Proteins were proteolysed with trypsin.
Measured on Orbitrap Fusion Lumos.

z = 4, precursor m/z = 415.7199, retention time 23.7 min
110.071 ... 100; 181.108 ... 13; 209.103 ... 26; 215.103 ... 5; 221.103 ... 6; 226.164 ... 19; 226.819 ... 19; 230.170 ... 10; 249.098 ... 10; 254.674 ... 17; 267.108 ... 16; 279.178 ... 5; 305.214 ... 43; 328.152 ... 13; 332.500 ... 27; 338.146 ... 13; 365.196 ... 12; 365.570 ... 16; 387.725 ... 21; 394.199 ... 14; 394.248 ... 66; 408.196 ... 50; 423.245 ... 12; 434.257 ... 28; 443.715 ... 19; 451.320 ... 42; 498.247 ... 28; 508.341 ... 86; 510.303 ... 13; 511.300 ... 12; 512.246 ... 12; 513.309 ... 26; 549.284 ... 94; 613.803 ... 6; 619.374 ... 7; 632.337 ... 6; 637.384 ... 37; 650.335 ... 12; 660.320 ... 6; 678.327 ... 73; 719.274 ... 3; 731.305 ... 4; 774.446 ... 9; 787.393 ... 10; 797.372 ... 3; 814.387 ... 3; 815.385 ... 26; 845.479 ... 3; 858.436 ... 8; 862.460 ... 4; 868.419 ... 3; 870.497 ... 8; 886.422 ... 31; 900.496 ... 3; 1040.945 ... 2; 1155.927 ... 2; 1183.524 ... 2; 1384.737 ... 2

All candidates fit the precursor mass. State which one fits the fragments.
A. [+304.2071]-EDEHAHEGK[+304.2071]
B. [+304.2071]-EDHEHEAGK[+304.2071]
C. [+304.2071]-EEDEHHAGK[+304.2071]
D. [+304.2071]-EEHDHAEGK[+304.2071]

The answer is A. Matches (b and y ions) = 18 for A, 11 for B, 8 for C and 13 for D.

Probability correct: 0.99
Interpreted peaks: 110.071 immonium H, 181.108 int. HA-CO, 209.103 int. HA, 226.164 y1^2+, 249.098 int. EH-H2O, 254.674 y2^2+, 267.108 int. EH, 305.214 cleaved tag, 338.146 int. EHA, 387.725 y4^2+, 408.196 b4^2+, 423.245 y5^2+, 434.257 b1, 443.715 b5^2+, 451.320 y1, 508.341 y2, 512.246 b6^2+, 549.284 b2, 613.803 y8^2+, 619.374 y3-H2O, 637.384 y3, 650.335 a3, 660.320 b3-H2O, 678.327 b3, 774.446 y4, 787.393 a4, 797.372 b4-H2O, 815.385 b4, 845.479 y5, 868.419 b5-H2O, 886.422 b5